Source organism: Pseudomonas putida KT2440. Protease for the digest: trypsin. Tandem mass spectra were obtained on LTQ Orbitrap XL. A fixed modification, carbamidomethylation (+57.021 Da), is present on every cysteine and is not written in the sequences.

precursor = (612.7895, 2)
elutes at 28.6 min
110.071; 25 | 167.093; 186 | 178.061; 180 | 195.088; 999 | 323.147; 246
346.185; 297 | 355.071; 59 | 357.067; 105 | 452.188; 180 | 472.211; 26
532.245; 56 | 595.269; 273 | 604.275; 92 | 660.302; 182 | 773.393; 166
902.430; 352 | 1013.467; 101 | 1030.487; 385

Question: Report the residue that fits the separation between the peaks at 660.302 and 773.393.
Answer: The distance between the peaks is 113.091, which fits the residue mass of leucine or isoleucine (L/I), 113.084.

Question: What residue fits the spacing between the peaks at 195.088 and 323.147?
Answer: Spacing 128.059 -> glutamine (Q), residue mass 128.059.

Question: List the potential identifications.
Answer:
1) GHQEIQADGNR	confident, 99%

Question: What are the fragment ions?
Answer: [(195.088, "b2"), (1030.487, "y9"), (902.430, "y8"), (346.185, "y3"), (323.147, "b3"), (167.093, "a2"), (660.302, "y6"), (452.188, "b4"), (773.393, "y7"), (1013.467, "y9-17"), (604.275, "p-17^2"), (532.245, "y5"), (110.071, "immonium H")]

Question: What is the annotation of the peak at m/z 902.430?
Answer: At m/z 902.430 the ion is y8, which denotes the last 8 residues (EIQADGNR), charge 1+.

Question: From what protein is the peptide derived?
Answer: Lipopolysaccharide export system permease protein LptF (PP_0982, Q88P71), residues 199 to 209.

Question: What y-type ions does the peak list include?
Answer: y3, y5, y6, y7, y8 and y9.